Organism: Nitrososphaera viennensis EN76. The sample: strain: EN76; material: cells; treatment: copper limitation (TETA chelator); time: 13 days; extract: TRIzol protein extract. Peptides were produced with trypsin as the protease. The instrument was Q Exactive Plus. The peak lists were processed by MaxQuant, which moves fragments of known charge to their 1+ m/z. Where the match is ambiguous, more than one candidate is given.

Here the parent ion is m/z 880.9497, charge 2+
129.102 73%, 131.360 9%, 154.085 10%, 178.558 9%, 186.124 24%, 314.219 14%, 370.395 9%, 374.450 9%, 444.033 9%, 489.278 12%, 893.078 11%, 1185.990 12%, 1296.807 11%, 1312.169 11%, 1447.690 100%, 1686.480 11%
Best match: GKKPDQQIFDDINSR - 60%
Observed mass: 1759.885 Da
Peak annotations: [(186.124, "b2"), (314.219, "b3"), (489.278, "y4"), (1447.690, "y12")]